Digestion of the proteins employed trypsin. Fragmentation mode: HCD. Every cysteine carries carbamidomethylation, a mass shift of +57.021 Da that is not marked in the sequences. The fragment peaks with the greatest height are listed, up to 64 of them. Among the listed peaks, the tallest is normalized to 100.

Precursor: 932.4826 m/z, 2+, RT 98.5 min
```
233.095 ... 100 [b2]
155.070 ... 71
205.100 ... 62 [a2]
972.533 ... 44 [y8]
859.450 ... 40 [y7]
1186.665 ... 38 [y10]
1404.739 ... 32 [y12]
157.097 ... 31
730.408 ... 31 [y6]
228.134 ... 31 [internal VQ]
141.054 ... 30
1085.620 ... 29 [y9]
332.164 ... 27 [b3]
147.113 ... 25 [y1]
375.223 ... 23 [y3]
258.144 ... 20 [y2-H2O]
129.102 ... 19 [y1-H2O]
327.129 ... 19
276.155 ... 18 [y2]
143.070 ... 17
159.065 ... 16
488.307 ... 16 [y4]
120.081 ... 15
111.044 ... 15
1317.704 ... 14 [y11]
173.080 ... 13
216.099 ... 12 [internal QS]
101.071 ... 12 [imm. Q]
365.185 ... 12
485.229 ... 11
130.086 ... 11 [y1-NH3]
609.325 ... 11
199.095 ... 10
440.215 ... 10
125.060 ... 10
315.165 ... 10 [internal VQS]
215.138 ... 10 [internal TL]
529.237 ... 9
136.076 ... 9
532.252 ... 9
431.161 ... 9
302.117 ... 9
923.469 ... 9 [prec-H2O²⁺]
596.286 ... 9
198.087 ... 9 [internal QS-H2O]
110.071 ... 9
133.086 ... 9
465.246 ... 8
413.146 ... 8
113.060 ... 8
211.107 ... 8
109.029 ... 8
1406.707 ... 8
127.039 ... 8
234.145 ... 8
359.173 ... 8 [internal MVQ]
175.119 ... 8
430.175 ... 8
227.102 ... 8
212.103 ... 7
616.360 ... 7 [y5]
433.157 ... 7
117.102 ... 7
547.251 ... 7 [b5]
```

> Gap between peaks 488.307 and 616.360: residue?
gap=128.053; residue=glutamine (Q); residue mass=128.059

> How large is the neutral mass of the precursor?
1862.951 Da, which is the difference m/z − 1.00728 multiplied by 2.

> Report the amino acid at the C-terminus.
Lysine, K.

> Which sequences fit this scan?
TMVQSMTLLENQLVEK
Probability correct: 99%

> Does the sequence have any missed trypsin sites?
There are none.

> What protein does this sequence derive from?
Cilia- and flagella-associated protein 69 (CFAP69, A5D8W1), residues 199 to 214.

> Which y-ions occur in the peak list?
y1, y2, y3, y4, y5, y6, y7, y8, y9, y10, y11 and y12.

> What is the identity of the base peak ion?
Ion b2 is the peak at m/z 233.095: the first 2 residues (TM), charge 1+.